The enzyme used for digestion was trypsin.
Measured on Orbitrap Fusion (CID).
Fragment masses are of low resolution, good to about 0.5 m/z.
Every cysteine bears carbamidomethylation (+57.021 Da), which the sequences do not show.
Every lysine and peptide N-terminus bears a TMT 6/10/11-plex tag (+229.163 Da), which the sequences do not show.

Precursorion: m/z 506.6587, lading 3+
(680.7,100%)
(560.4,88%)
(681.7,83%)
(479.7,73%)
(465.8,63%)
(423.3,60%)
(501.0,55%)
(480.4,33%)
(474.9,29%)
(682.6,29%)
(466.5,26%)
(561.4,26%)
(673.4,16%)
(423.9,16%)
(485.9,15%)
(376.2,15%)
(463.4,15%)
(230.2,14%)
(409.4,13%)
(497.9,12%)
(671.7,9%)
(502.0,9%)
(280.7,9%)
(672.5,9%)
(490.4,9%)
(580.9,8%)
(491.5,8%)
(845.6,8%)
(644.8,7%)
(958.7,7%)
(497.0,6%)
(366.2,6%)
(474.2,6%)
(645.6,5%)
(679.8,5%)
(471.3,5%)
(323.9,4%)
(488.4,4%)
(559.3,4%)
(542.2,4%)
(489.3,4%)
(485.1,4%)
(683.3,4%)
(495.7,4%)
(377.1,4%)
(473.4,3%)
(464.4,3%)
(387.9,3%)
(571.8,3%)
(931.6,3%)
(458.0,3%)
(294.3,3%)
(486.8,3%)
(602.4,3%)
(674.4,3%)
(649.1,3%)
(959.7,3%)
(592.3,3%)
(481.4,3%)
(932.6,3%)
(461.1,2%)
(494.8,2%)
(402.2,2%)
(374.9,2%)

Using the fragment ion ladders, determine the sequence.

With a charge of 3+, the precursor at m/z 506.6587 amounts to 1516.954 Da as a neutral molecule.

Start at 19.018 (water plus a proton) and follow the y series from the C-terminus:
y1 376.2: +357.2 = K(+229.16)
y2 463.4: +87.2 = S
y3 560.4: +97.0 = P
y4 673.4: +113.0 = L/I
y? 931.6: +258.2 = maybe E + E
Last y -> MH+ (whole peptide): 586.4 = K(+229.16) with the terminal +229.16

b series from the N-terminal end, starting value H+ (1.007):
b? 845.6: +844.6 = a stretch of undetermined residues
b? 958.7: +113.1 = L/I
Last b -> MH+ - H2O (whole peptide): 541.3 = a stretch of undetermined residues

So far the sequence reads K<gap 258.2>LPSK, with masses in place of the unread parts. Leu and Ile weigh the same, so both are written L.

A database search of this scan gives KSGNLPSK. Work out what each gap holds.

258.2: SGN, 258.096 by calculation
Calculated mass 1516.955 Da; observed 1516.954 Da.

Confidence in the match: 99%
Fragment assignments: 280.7 y3++; 376.2 y1+; 377.1 y1+ iso1; 463.4 y2+; 464.4 y2+ iso1; 466.5 y7++; 479.7 b5++; 501.0 p-H2O+++; 560.4 y3+; 561.4 y3+ iso1; 673.4 y4+; 845.6 b4+; 931.6 y7+; 932.6 y7+ iso1; 958.7 b5+; 959.7 b5+ iso1